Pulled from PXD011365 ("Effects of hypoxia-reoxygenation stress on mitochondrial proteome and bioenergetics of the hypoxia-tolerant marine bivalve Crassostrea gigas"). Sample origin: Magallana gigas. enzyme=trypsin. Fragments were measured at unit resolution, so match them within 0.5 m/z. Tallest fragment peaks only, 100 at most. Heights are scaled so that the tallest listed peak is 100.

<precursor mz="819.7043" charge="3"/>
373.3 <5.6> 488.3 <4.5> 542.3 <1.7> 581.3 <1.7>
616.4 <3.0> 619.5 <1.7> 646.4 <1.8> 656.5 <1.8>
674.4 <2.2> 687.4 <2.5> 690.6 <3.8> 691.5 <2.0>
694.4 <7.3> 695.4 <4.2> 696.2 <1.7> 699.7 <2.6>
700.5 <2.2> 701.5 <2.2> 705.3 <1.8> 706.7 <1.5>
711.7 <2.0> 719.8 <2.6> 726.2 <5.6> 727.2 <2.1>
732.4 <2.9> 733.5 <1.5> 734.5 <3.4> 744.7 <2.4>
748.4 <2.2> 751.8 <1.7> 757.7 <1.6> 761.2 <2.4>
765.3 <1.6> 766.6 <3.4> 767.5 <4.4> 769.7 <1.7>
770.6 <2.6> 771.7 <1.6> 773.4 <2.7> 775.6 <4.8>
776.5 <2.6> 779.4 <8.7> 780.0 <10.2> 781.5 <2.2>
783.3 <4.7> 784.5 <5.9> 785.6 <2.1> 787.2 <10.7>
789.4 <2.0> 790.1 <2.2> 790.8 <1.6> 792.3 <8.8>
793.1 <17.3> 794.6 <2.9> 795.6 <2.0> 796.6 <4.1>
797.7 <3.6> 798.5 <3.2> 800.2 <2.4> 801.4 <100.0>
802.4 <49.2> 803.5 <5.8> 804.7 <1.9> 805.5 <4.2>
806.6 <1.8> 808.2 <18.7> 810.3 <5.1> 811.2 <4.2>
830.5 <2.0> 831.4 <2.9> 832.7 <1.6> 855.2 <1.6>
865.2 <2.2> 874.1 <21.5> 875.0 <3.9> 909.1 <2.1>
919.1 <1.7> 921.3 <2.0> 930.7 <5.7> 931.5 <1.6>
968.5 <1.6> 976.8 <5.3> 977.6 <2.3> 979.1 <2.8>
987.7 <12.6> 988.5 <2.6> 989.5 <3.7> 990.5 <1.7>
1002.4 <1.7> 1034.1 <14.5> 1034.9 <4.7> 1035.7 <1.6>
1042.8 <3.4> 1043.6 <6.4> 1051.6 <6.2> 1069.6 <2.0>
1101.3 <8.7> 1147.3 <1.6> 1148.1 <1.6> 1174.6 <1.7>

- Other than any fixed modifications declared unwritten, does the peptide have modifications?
  Yes. Modification entry: oxidation on M9.

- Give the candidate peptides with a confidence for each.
  QQVQNLSNM[Oxidation]SHNASAVEDDPEK
Posterior probability: 99%

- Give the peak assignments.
  y3 (373.3), y4 (488.3), y6 (732.4), y6 isotope (733.5), y14^2+ (773.4), y7 (831.4), y16^2+ (874.1), y18^2+ (987.7), y9 (989.5), y9 isotope (990.5), b19-H2O^2+ (1034.1), y19^2+ (1051.6), y20^2+ (1101.3)

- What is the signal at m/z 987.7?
  For m/z 987.7, the assignment is y18^2+: the last 18 residues (NLSNMSHNASAVEDDPEK), charge 2+.

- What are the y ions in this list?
  y3, y4, y6, y7, y9, y14, y16, y18, y19 and y20.

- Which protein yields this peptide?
  Armadillo repeat-containing domain-containing protein (A0A8W8LKC9), residues 360 to 381; number of other genes with the same peptide: 3.

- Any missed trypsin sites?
  No.